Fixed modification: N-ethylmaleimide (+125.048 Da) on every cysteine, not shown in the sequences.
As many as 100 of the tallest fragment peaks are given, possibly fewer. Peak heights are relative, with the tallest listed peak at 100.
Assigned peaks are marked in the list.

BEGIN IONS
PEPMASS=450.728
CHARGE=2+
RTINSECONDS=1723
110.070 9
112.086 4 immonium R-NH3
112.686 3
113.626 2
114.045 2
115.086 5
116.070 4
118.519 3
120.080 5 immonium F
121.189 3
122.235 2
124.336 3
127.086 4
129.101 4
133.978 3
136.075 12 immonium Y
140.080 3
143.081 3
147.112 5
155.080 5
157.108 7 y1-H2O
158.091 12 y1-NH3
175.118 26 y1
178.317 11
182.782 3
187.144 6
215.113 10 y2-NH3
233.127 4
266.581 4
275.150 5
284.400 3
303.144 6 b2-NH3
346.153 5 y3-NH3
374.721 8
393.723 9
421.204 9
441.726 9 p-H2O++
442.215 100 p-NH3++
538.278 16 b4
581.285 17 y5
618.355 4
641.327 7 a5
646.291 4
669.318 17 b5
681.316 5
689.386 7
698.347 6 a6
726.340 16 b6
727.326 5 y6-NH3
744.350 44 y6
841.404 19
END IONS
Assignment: RYFAMGR
How sure: 99%
Cleavages seen: 5 of 6
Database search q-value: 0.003
Precursor neutral mass: 899.441 Da
Residues whose order the peaks leave open: F3-A4

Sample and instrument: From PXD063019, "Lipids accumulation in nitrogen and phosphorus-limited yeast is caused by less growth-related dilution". Species listed for the study: Yarrowia lipolytica and Rhodotorula toruloides. The sample: strain: IFO0880; material: cells; method: label-free data-dependent acquisition, Orbitrap Fusion Lumos. The digesting enzyme was trypsin. Fragmentation was carried out by HCD.